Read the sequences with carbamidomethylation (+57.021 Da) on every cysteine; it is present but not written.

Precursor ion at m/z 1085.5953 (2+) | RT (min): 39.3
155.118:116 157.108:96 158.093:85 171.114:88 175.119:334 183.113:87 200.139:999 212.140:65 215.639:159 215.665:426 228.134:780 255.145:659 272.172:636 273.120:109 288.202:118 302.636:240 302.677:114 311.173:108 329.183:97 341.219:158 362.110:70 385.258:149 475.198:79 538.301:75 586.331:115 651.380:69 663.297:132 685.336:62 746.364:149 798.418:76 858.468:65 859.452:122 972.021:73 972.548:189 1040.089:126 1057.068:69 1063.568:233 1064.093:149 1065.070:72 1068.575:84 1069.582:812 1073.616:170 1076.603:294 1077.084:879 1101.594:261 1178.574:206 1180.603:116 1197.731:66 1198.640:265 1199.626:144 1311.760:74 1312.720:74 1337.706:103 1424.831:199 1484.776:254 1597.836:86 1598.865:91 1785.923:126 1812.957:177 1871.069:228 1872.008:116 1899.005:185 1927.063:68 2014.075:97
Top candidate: NIIGGTIFREPIICSNIPR
P(correct): 0.99
PTMs: only the fixed ones
Chemical formula: C96H160N28O27S
Theoretical neutral mass: 2169.1728 Da
Explained intensity: 72%
Bonds covered: 12 of 18
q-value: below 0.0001
Precursor neutral mass: 2169.176 Da
Ions assigned:
  157.108 y1-18
  158.093 y1-17
  171.114 internal IG
  175.119 y1
  200.139 a2
  228.134 b2
  255.145 y2-17
  272.172 y2
  329.183 internal IGGT
  341.219 b3
  362.110 internal CSN
  385.258 y3
  475.198 internal ICSN
  538.301 b6-18
  586.331 y5
  651.380 b7-18
  685.336 internal PIICSN
  746.364 y6
  858.468 y14^2+
  859.452 y7
  972.021 y17^2+
  972.548 b9
  1069.582 y9
  1073.616 a10
  1076.603 precursor-18^2+
  1077.084 precursor-17^2+
  1101.594 b10
  1180.603 y10-18
  1198.640 b11
  1311.760 b12
  1337.706 y11-17
  1424.831 b13
  1484.776 y12-17
  1597.836 y13-17
  1785.923 b16
  1812.957 y16-17
  1899.005 b17

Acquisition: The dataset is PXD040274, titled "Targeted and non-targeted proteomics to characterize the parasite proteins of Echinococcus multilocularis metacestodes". Source species: Echinococcus multilocularis. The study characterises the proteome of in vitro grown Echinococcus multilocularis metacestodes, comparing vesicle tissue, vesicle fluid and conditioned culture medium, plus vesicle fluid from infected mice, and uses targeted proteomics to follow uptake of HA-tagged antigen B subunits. Sample conditions: material: metacestode vesicle tissue; method: nanoLC C18, Q Exactive, data-dependent label-free. The proteins underwent trypsin digestion. The method of fragmentation was HCD.